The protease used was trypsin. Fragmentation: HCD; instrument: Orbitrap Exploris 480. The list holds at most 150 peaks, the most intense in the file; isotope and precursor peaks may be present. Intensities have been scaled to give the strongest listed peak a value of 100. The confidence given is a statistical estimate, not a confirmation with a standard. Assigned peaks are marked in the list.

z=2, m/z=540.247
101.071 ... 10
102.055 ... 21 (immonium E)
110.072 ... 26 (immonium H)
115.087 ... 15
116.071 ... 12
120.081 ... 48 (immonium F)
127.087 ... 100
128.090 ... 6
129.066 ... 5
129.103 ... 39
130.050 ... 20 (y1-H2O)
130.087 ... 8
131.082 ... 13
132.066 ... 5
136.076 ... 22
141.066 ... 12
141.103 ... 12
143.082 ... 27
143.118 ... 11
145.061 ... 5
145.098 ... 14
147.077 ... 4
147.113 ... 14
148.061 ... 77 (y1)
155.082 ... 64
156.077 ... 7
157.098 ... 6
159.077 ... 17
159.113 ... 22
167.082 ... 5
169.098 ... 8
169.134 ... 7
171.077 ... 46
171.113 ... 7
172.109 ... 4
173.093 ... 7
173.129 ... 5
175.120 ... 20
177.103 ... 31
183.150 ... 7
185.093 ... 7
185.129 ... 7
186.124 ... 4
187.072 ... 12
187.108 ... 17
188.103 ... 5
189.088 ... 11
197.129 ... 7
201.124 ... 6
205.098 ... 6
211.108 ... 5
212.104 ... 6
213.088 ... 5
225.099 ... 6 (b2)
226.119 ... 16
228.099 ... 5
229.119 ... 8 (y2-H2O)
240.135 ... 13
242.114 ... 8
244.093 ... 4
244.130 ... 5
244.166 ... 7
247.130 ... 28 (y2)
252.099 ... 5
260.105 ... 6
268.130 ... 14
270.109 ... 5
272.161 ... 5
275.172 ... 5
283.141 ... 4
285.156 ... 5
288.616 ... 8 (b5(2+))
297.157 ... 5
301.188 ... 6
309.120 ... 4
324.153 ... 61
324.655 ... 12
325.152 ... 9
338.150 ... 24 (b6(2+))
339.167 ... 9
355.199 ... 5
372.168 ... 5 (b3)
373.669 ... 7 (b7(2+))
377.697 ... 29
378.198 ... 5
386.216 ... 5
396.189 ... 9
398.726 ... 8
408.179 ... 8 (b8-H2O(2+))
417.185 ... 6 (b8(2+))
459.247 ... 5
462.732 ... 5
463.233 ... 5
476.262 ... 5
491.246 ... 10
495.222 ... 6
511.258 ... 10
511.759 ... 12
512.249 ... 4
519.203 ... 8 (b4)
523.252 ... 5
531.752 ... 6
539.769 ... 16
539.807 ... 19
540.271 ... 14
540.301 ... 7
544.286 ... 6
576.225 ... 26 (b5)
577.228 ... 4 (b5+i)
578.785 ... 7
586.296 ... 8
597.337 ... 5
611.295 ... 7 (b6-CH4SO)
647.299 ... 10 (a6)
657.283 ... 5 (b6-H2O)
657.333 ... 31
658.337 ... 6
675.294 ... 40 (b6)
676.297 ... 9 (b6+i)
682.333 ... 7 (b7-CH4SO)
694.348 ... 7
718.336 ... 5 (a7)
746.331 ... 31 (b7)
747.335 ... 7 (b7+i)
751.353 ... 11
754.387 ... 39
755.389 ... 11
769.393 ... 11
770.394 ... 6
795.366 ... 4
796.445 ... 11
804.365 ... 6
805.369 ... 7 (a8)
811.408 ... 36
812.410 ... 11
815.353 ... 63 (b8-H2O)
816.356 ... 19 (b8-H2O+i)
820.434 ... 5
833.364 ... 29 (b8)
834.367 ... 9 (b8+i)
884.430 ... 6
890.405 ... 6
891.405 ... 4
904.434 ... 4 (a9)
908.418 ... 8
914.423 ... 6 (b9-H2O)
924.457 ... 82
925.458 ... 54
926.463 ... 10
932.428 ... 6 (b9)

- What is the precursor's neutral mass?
  It is 1078.479 Da, since (m/z − 1.00728) × 2 gives that value.

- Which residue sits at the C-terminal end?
  E, glutamate.

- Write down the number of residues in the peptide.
  A total of 10 residues.

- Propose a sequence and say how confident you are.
  HSFM[+15.9949]GVASVE [very strong, 98%]

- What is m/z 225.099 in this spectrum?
  The ion at m/z 225.099 is b2, corresponding to the first 2 residues (HS), charge 1+.

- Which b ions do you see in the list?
  b2, b3, b4, b5, b6, b7, b8 and b9.